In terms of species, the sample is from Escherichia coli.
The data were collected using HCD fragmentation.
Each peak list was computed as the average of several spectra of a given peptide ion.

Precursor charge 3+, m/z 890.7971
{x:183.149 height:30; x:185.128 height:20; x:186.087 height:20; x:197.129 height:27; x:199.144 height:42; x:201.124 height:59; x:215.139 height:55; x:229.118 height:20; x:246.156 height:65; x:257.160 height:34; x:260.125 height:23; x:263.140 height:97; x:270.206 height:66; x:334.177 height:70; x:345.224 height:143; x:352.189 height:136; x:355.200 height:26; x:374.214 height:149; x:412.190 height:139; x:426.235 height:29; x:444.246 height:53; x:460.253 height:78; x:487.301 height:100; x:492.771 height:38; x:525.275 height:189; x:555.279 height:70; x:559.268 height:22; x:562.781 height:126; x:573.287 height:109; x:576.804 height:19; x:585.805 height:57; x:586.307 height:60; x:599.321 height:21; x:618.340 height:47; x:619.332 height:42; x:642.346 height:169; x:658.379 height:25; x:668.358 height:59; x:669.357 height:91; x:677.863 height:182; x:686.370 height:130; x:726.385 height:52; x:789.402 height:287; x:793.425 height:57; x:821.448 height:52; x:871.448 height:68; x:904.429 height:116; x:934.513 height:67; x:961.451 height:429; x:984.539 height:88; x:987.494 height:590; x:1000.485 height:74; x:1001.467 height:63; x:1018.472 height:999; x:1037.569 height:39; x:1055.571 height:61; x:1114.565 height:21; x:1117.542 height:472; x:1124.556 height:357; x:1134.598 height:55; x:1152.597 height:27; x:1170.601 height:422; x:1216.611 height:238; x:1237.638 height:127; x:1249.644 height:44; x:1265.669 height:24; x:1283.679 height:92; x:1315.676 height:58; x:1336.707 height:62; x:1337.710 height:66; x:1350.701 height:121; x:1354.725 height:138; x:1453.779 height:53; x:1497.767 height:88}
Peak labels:
246.156 y(2)
260.125 b(3)
355.200 b(4)-H2O
374.214 y(4)
426.235 b(5)-H2O
444.246 b(5)
487.301 y(5)
555.279 b(6)-H2O
573.287 b(6)
618.340 y(6)
658.379 a(7)
668.358 b(7)-H2O
686.370 b(7)
871.448 b(9)
984.539 b(10)
1037.569 b(11)-H2O
1055.571 b(11)
1152.597 b(12)-H2O
1170.601 b(12)
1265.669 b(13)-H2O
1283.679 b(13)
1336.707 b(14)-H2O
1337.710 b(14)-NH3
1354.725 b(14)
1453.779 b(15)
Proposed peptide: TGTLAEIGQLADLAVVVGGDGN(+0.98)MLGAAR
Chance of being right: 95%
Molecular formula: C113H192N32O40S; Calculated mass: 2669.3694 Da; Share of listed intensity explained: 24%; Residues the ladder does not order: T1-T3, L4-A5, G8-Q9, V16-N22, G25-A26, A27-R28